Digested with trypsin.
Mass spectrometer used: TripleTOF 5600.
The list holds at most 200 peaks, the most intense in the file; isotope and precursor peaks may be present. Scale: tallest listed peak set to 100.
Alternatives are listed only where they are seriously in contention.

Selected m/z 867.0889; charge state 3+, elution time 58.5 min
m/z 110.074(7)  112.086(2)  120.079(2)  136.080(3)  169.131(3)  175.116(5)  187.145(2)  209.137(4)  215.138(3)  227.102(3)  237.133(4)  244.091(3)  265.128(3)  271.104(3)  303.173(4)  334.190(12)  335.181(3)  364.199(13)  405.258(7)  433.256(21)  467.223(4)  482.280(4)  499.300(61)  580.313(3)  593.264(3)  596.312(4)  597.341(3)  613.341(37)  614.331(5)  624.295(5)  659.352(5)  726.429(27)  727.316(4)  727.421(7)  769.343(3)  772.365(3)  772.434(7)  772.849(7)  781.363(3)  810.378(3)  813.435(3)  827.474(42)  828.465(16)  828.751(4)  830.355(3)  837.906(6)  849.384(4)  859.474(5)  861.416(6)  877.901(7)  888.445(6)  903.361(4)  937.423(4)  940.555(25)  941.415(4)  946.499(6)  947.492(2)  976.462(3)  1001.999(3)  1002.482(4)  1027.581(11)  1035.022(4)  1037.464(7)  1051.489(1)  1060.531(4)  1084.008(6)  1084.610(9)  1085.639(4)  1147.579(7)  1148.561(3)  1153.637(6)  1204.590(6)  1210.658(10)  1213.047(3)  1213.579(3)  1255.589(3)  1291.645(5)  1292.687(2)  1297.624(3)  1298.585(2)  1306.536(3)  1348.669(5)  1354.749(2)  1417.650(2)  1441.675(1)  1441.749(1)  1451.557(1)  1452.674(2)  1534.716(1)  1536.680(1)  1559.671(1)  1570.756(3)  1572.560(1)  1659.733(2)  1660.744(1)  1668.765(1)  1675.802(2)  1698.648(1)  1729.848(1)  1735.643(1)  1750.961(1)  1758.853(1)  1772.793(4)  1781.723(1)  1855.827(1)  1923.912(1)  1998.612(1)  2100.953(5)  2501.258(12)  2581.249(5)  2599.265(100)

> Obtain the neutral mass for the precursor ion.
Mass (neutral) 2598.245 Da, computed as (m/z − 1.00728) × 3.

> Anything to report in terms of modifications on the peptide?
Yes, it has phosphorylation on S16.

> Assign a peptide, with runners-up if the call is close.
PVHVPELSSGGSGSGS(ph)GSLTLNPVQR [confident, 98%]

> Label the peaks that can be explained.
2599.265: precursor
499.300: y4
827.474: y7
613.341: y5
726.429: y6
940.555: y8
433.256: b4
334.190: b3
1027.581: y9
1210.658: y12-H3PO4
1084.610: y10
110.074: Imm-H
405.258: a4
877.901: b19-H2O++
1147.579: b12
772.434: b7
946.499: b9
837.906: b19-H3PO4++
1084.008: y22++
888.445: b20-H3PO4++
861.416: precursor-NH3+++
1153.637: y11-H3PO4
1204.590: b13
859.474: b8
1291.645: b14
2100.953: b22
659.352: b6
1348.669: b15
175.116: y1
237.133: internal-VH
303.173: y2
1772.793: b19
937.423: b20++
1060.531: b11
482.280: y4-NH3
596.312: y5-NH3
1035.022: y22-H3PO4++
169.131: a2
781.363: b18-H3PO4++
830.355: b18++
1001.999: b22-H3PO4++
227.102: internal-PE
215.138: internal-LT
112.086: Imm-R-NH3
187.145: internal-LT-CO
1417.650: b16-H3PO4
1452.674: y14
1659.733: b18
1441.749: y15-H3PO4
1729.848: y19-H3PO4
1855.827: b20-H2O
1923.912: y20-NH3
1660.744: b18 iso1

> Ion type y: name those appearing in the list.
y1, y2, y4, y5, y6, y7, y8, y9, y10, y14 and y22.

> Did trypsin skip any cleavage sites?
No, none.